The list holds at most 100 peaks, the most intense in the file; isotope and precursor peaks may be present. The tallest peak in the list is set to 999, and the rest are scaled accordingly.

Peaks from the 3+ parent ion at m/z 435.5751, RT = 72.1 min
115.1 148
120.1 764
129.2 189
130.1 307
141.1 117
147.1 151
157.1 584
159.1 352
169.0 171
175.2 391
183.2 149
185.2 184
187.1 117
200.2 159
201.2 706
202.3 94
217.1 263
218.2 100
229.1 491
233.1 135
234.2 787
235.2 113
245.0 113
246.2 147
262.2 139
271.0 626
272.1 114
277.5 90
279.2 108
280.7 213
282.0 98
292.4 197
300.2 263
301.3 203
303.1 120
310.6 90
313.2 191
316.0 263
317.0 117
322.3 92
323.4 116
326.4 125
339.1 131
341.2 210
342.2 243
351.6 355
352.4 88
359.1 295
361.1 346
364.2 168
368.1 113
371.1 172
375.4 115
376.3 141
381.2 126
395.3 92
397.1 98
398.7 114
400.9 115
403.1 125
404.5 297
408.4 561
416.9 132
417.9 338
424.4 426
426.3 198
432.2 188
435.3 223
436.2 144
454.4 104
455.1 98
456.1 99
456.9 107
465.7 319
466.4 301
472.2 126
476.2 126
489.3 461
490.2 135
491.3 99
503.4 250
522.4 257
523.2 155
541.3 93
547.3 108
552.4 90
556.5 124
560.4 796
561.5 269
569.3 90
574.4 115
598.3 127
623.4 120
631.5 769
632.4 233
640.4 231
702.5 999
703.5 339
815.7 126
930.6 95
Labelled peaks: {"120.1": "imm(F)", "147.1": "y1", "159.1": "imm(W)", "234.2": "a2", "262.2": "b2", "303.1": "y2", "351.6": "y6^2+", "408.4": "y7^2+", "465.7": "y8^2+", "472.2": "b4-H2O or y3-NH3", "489.3": "y3", "522.4": "y9^2+", "560.4": "y4", "561.5": "y4 iso1", "631.5": "y5", "632.4": "y5 iso1", "702.5": "y6", "703.5": "y6 iso1", "930.6": "y8"}
Proposed peptide: NFLDIAAAWRK, 99%
Elemental formula: C61H93N17O15
Monoisotopic mass: 1303.7037 Da
Mass error: -0.2 ppm
Share of listed intensity explained: 35%
Cleavages seen: 9 of 10
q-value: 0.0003

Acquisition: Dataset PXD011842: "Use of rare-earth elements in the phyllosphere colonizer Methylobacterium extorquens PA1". organism=Methylorubrum extorquens PA1. Recorded for this sample: strain: PA1; material: bacterial cells. The proteins underwent trypsin digestion. The instrument in this experiment was Orbitrap Fusion; ions were fragmented by HCD. Low-resolution MS/MS; allow 0.5 m/z on fragment masses.